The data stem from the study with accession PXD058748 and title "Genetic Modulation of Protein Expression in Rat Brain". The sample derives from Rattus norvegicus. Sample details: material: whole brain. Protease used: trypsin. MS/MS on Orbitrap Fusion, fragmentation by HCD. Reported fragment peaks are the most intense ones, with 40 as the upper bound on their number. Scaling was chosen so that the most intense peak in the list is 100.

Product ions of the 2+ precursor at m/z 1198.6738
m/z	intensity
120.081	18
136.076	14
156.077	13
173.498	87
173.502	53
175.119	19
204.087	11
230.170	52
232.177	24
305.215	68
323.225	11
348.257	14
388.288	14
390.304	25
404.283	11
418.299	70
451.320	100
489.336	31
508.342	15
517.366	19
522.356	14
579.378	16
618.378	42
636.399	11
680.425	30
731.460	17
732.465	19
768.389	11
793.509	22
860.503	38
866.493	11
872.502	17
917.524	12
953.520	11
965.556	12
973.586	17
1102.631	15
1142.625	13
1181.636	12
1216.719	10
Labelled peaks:
y1+ +K[TMTpro] 451.320
y2+ +Q 579.378
y3+ +T 680.425
y4+ +I 793.509
y6+ +GD 965.556
y8+ +SE 1181.636
b1+ +[TMTpro]-L 418.299
b2+ +A 489.336
b3+ +E 618.378
b4+ +L 731.460
b5+ +E 860.503
b6+ +L 973.586
b7+ +E 1102.631
a1+ 390.304
intact tag 305.215
Peptide: [TMTpro]-LAELELELSEGDITQK[TMTpro]
Estimated confidence: 99%
Molecular formula: C93[13C]14H180N20[15N]4O36 | Calculated mass: 2395.3343 Da | Precursor error: -0.5 ppm | Intensity explained: 51% | Order taken from the database: S9-E10, G11-D12